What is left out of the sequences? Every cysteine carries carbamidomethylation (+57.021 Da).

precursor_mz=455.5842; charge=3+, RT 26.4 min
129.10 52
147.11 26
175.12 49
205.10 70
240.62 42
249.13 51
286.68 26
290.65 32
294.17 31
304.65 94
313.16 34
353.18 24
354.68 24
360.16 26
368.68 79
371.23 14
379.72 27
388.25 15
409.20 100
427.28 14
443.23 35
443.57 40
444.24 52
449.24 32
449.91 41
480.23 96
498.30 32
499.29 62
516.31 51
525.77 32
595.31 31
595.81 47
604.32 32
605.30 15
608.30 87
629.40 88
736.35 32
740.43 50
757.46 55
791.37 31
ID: RHDAQQLQQLK
Reliability: confident, 99%
Molecular formula: C57H97N21O18 | Calculated monoisotopic mass: 1363.7320 Da | Share of listed intensity explained: 67% | Backbone bonds with an ion: 8 of 10 | Precursor neutral mass: 1363.731 Da | Order not fixed by the main ion series: R1-H2, Q9-L10
Labelled peaks:
147.11	y1
388.25	y3
516.31	y4
629.40	y5
757.46	y6
294.17	b2
409.20	b3
205.10	b3++
480.23	b4
240.62	b4++
608.30	b5
304.65	b5++
736.35	b6
368.68	b6++
129.10	y1-H2O
371.23	y3-NH3
498.30	y4-H2O
499.29	y4-NH3
740.43	y6-NH3
595.81	y10-H2O++
360.16	b6-NH3++
449.91	parent-NH3+++

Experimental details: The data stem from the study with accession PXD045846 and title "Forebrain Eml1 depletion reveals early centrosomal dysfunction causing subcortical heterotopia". Biological source: Mus musculus. Conditions of this sample: strain: Neuro2A; material: cells; genotype: BioID-EML1 wild type; treatment: biotin; dose: 0.05 mM; extract: streptavidin pull-down of biotinylated proteins. The digesting enzyme was trypsin. Instrument: Q Exactive, HCD.